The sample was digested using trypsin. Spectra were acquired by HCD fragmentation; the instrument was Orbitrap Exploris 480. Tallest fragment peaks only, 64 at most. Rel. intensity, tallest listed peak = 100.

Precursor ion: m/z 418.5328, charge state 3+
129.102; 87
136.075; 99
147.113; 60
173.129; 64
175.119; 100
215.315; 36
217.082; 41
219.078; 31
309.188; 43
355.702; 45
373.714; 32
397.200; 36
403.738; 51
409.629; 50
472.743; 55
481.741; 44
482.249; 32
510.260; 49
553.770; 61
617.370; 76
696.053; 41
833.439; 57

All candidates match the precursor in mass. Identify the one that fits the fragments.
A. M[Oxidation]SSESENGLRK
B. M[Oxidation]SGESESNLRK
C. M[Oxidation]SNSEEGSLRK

It is B, M[Oxidation]SGESESNLRK. For the b and y ions, the match counts are 3 for A, 8 for B and 3 for C.

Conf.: secure
Interpreted peaks: {"y1-H2O": 129.102, "y1": 147.113, "int ES": 217.082, "y5^2": 309.188, "y6^2": 373.714, "y8-H2O^2": 472.743, "y8^2": 481.741, "y9^2": 510.260, "y10^2": 553.770, "y5": 617.370, "y7": 833.439}